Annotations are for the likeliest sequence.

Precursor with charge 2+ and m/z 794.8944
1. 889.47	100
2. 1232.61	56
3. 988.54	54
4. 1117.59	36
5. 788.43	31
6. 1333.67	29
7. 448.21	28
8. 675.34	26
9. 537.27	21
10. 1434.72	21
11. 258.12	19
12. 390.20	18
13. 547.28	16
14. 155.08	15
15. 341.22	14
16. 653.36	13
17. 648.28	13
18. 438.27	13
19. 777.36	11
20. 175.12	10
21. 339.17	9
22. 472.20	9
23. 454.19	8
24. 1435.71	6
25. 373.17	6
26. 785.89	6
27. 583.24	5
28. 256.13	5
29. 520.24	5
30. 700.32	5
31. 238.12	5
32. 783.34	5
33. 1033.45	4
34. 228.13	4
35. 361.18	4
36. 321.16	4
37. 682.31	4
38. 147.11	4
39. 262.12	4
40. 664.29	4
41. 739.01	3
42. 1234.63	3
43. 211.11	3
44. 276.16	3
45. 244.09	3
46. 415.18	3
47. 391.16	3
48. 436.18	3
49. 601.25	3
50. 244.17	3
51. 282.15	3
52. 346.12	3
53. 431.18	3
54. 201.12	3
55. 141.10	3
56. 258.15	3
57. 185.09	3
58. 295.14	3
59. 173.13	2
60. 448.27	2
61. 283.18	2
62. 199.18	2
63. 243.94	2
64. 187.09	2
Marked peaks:
889.47 y8
1232.61 y11
988.54 y9
1117.59 y10
788.43 y7
1333.67 y12
448.21 y4
675.34 y6
1434.72 y13
547.28 y5
155.08 b2
341.22 internal-LQV
175.12 y1
339.17 b4-H2O
472.20 b5
454.19 b5-H2O
373.17 internal-VSGE
785.89 prec-H2O^2
583.24 b6-H2O
256.13 b3
700.32 b7
238.12 b3-H2O
228.13 a3
361.18 y3
682.31 b7-H2O
415.18 internal-PTTD
601.25 b6
346.12 internal-TDE
431.18 y4-NH3
201.12 internal-VT
173.13 internal-VT-CO
Peptide candidates:
* GPTTDEVTLQVSGER - 0.99
Modified residues: none | Mass error: +0.1 ppm | Explained intensity: 73% | Bonds covered: 12 of 14 | Protein match: Serine/threonine-protein kinase/endoribonuclease IRE2 (ERN2, Q76MJ5) | Protein positions: 322-336 | Organism: Homo sapiens | Specificity: one end was not made by the enzyme | Order not fixed by the main ion series: G1-P2, G13-E14

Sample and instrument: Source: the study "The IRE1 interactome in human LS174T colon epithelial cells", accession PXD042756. This sample is of Homo sapiens origin. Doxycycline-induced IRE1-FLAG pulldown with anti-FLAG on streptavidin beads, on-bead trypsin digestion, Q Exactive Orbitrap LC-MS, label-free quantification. The proteins underwent trypsin digestion. Instrument = Q Exactive. Note that fragments of known charge are reported as if singly charged.